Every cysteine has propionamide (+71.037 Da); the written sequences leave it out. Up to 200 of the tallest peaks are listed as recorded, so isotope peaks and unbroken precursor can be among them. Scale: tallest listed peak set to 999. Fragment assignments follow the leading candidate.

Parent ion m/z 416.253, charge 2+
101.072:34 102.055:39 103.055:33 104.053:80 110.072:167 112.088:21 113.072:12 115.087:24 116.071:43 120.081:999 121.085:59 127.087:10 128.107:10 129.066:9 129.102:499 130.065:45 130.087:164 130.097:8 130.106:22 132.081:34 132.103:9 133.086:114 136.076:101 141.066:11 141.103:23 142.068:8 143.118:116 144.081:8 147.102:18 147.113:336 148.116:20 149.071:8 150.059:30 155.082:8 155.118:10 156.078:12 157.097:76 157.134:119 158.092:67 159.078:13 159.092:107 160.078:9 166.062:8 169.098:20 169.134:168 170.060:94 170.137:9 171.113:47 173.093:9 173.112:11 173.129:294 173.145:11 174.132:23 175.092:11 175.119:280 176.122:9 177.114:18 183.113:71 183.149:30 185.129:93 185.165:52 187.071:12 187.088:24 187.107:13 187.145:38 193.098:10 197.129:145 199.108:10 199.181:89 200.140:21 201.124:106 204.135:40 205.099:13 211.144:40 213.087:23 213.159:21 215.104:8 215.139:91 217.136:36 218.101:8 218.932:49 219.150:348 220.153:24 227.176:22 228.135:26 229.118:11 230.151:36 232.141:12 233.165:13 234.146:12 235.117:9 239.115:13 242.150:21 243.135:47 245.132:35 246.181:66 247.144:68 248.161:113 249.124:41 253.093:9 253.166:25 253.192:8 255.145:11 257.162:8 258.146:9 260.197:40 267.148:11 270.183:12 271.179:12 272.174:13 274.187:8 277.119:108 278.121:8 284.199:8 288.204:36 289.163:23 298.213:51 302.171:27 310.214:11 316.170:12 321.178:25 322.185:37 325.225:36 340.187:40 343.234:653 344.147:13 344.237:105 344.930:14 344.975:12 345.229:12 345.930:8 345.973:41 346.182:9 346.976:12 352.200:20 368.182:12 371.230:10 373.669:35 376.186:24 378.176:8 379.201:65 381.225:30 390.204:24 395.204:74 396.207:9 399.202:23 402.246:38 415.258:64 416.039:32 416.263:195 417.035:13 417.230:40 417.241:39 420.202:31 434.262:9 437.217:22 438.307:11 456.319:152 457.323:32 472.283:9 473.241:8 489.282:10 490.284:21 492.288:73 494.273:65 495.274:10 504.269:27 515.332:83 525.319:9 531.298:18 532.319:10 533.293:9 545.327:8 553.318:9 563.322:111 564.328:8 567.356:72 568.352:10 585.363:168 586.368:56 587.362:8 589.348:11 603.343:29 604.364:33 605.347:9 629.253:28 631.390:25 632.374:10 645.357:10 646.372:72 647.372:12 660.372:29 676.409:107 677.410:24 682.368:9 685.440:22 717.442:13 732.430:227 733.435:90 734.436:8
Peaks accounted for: 102.06 imm E, 120.08 imm F, 121.09 imm F 13C, 129.10 y1-H2O, 130.09 y1-NH3, 147.11 y1, 148.12 y1 13C, 219.15 a2, 220.15 a2 13C, 246.18 y2, 247.14 b2, 310.21 int. LPV, 325.23 y3-H2O, 340.19 int. ELP, 343.23 y3, 344.24 y3 13C, 376.19 b3, 390.20 int. FEL, 438.31 y4-H2O, 456.32 y4, 457.32 y4 13C, 567.36 y5-H2O, 585.36 y5, 586.37 y5 13C, 732.43 y6, 733.44 y6 13C, 734.44 y6 13C2
What it could be:
  VFELPVK, 99%
Modifications: none
Molecular formula: C41H66N8O10
Cleavages seen: 6 of 6
Precursor neutral mass: 830.491 Da

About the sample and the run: For digestion, trypsin was used. Acquired on Q Exactive.